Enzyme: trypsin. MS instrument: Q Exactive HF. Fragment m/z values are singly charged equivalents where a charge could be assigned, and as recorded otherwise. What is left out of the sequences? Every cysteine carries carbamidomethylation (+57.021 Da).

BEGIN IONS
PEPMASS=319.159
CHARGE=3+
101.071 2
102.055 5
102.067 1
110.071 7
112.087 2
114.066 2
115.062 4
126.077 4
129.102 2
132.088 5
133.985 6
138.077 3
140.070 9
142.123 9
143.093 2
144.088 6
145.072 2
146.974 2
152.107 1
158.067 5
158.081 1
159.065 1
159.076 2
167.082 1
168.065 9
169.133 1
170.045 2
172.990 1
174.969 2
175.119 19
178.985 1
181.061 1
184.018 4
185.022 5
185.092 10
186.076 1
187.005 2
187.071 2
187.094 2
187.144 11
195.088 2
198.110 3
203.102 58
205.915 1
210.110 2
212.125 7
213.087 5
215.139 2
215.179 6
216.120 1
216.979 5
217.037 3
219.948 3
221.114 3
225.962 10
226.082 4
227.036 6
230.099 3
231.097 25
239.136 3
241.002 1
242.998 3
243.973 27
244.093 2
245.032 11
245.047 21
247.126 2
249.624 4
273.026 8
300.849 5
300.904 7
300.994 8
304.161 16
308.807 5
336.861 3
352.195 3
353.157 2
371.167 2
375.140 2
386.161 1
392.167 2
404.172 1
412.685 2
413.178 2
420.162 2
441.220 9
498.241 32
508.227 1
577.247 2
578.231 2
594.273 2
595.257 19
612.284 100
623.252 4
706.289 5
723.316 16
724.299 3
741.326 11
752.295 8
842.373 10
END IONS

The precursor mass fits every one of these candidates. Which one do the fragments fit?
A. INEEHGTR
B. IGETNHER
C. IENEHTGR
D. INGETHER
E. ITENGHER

Select E (ITENGHER).

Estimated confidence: firm, 99%
Peak assignments: y5 (612.284); internal TE-CO (203.102); y4 (498.241); internal TE (231.097); y1 (175.119); y5-NH3 (595.257); y2 (304.161); y6-H2O (723.316); a2 (187.144); y6 (741.326); y7 (842.373); y3 (441.220); imm(H) (110.071); imm(E) (102.055); internal TE-H2O (213.087); y4++ (249.624); internal EN-H2O (226.082); y3++ (221.114); y6-NH3 (724.299); y7-H2O++ (412.685); y6++ (371.167); b2 (215.139); imm(R-NH3) (112.087); internal EN (244.093); y5-H2O (594.273); y7-NH3++ (413.178); internal GH (195.088)